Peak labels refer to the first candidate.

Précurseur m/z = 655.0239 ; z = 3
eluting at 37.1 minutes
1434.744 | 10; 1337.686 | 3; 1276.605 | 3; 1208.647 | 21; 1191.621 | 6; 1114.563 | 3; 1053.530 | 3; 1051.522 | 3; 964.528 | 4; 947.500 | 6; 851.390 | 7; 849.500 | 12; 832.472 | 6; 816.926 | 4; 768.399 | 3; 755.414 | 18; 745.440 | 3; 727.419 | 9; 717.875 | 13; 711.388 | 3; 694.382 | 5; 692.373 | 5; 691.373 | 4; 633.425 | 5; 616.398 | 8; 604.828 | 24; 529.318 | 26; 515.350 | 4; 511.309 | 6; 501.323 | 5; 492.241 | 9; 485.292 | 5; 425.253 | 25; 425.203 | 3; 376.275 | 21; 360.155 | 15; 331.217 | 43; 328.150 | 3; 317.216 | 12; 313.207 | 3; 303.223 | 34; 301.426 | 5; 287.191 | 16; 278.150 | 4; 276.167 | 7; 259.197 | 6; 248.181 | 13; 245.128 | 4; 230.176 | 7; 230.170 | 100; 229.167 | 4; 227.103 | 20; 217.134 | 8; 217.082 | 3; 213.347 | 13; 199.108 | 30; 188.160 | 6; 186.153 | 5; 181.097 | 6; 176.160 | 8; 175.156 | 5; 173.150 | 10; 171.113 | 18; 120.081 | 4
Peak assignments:
376.28	y1 +K[TMT6plex]
633.43	y3 +TR
317.22	y3++
849.50	y5 +SE
425.25	y5++
964.53	y6 +D
1208.65	y8 +PF
604.83	y8++
1337.69	y9 +E
1434.74	y10 +P
717.88	y10++
768.40	y11++ +T
816.93	y12++ +P
331.22	b1 +[TMT6plex]-T
529.32	b3 +PT
755.41	b5 +PE
1114.56	b8 +PFD
515.35	y2-NH3
616.40	y3-NH3
745.44	y4-NH3
832.47	y5-NH3
947.50	y6-NH3
1191.62	y8-NH3
511.31	b3-H2O
303.22	a1
501.32	a3
727.42	a5
171.11	int(PT-CO)
181.10	int(PT-H2O)
199.11	int(PT)
217.08	int(SE)
217.13	int(PF-CO)
227.10	int(PE)
245.13	int(PF)
328.15	int(TPE)
360.16	int(PFD)
425.20	int(PTPE)
120.08	F immonium
230.17	tag ion
Peptide call: [TMT6plex]-TPTPEPFDSETRK[TMT6plex] (99%)
Mods: a TMT 6/10/11-plex tag on the N-terminus and a TMT 6/10/11-plex tag on K13 | Chemical formula: C81[13C]8H141N19[15N]2O28 | Calculated mass: 1962.0464 Da | Mass error: +1.8 ppm | Bond coverage: 9 of 12 | Precursor neutral mass: 1962.050 Da

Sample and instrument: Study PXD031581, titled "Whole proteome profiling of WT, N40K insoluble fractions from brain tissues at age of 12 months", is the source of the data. The origin of the sample is Mus musculus. Recorded for this sample: run type: fraction series; material: hippocampus; time: 12 months of age; extract: RIPA-insoluble fraction (8 M urea, 2% SDS); tmt mix: wild type and N40K transgenic; fraction: 34. Proteolysis: trypsin. Spectra were acquired by HCD fragmentation; the instrument was Q Exactive HF.